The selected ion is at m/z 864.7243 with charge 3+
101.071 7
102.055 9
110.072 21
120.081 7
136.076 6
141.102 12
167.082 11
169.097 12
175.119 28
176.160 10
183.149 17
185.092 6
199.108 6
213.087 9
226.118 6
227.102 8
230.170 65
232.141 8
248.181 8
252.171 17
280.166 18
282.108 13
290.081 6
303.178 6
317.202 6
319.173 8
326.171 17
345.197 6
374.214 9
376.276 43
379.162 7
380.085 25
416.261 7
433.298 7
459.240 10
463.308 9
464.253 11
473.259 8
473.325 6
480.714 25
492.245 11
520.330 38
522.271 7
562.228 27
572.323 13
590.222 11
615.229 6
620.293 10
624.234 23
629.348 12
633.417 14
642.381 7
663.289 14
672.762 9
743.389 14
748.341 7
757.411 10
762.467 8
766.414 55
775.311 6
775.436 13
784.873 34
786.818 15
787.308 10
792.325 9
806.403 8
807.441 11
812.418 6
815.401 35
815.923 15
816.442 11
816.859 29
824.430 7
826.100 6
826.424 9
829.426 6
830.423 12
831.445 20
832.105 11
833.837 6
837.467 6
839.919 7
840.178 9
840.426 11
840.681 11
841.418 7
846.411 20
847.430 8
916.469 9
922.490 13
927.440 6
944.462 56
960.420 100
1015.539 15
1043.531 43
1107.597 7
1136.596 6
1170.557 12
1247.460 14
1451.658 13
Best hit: [TMT6plex]-DNLGNSNVPDS[Phospho]PIPAEC[Carbamidomethyl]EAAGR
Reliability: 99%
Alternative assignments: none in contention
Molecular formula: C100[13C]4H168N30[15N]O42PS
Calculated mass: 2591.1526 Da
Mass error: -0.6 ppm
Backbone bonds with an ion: 16 of 21
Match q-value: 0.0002
Organism: Mus musculus
Observed mass: 2591.151 Da
Fragment annotation:
* 102.055 = imm. E
* 175.119 = y1
* 230.170 = intact tag
* 232.141 = y2
* 303.178 = y3
* 317.202 = a1
* 345.197 = b1
* 374.214 = y4
* 380.085 = int(PDS[Phospho])
* 459.240 = b2
* 480.714 = y9++
* 572.323 = b3
* 590.222 = int(PDS[Phospho]PI)
* 620.293 = y12-H3PO4++
* 629.348 = b4
* 663.289 = y6
* 743.389 = b5
* 792.325 = y7
* 830.423 = b6
* 916.469 = a7
* 927.440 = b7-NH3
* 944.462 = b7
* 960.420 = y9
* 1015.539 = a8
* 1043.531 = b8
* 1170.557 = y11
* 1451.658 = y14-H3PO4

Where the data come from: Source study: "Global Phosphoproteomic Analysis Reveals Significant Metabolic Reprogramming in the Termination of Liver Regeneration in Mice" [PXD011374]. The analysed material came from Mus musculus. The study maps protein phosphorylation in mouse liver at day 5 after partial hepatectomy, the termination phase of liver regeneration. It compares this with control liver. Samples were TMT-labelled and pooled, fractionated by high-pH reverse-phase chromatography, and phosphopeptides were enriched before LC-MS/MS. Sample details: material: liver; extract: phosphopeptides (IMAC enrichment). The digest was prepared with trypsin. Fragmentation was carried out by HCD, with Q Exactive Plus as the instrument.